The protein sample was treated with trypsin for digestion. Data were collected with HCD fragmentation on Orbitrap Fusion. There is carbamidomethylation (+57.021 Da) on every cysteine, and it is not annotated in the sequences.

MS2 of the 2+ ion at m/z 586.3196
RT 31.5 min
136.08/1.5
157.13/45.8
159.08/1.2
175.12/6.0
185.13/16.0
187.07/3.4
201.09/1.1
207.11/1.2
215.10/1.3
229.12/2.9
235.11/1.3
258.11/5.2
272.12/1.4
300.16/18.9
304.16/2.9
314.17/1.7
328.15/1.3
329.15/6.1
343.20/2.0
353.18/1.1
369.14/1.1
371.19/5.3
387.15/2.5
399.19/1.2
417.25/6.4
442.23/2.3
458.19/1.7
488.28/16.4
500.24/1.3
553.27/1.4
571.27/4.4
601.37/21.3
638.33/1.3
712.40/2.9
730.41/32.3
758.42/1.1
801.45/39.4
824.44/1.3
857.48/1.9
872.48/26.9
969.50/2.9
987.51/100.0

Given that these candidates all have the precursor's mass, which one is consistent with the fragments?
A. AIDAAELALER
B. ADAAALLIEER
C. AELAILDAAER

Which one? A, AIDAAELALER.

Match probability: 99%
Fragment assignments:
175.12,y1
304.16,y2
417.25,y3
488.28,y4
601.37,y5
730.41,y6
801.45,y7
872.48,y8
987.51,y9
185.13,b2
300.16,b3
371.19,b4
442.23,b5
571.27,b6
712.40,y6-18
969.50,y9-18
353.18,b4-18
553.27,b6-18
157.13,a2
343.20,a4
159.08,DA-28 internal
187.07,DA internal
201.09,AE internal
229.12,ID internal
258.11,DAA internal
272.12,AAE internal
314.17,AEL internal
387.15,DAAE internal